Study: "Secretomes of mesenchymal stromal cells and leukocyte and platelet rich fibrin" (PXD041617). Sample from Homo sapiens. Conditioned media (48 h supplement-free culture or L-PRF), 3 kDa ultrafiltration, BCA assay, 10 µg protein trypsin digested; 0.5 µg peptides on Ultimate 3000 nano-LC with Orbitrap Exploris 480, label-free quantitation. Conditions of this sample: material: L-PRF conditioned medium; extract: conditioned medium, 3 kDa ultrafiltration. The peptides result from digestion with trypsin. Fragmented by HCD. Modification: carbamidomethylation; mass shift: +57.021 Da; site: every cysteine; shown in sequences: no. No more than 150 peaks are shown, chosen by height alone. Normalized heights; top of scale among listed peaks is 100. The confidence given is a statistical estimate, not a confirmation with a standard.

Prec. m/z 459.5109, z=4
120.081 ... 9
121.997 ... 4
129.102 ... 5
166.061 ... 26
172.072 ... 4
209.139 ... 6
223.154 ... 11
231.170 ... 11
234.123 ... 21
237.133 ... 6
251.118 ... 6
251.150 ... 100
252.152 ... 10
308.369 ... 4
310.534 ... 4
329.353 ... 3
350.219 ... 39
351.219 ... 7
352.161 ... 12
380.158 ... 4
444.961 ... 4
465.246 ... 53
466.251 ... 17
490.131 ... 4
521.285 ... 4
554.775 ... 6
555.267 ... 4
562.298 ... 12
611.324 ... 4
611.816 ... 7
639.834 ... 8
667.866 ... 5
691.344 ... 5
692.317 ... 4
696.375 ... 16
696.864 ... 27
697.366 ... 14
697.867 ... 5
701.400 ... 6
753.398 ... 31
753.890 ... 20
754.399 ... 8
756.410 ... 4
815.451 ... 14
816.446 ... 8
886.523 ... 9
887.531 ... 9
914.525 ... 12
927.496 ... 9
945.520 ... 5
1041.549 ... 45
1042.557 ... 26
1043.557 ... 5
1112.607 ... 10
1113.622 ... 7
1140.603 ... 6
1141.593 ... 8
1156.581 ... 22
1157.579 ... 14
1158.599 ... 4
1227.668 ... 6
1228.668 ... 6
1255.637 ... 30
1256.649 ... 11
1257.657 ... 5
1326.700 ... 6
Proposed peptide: LHVDPENFRLLGNVLV
Certainty: 99%
Modified residues: none; Molecular formula: C84H135N23O23; Calculated monoisotopic mass: 1834.0101 Da; Mass error: +2.4 ppm; Intensity explained: 44%; Peptide ends: one end was not made by the enzyme; Residues whose order the peaks leave open: L1-H2, N7-R9, L15-V16
Ions assigned:
231.17 → y2
251.15 → b2
350.22 → b3
465.25 → b4
562.30 → b5
691.34 → b6
554.78 → b9++
611.32 → b10++
667.87 → b11++
696.38 → b12++
753.40 → b13++
223.15 → a2
172.07 → internal GN
209.14 → internal HV-CO
237.13 → internal HV
352.16 → internal HVD
120.08 → imm(F)
252.15 → b2 isotope
351.22 → b3 isotope
466.25 → b4 isotope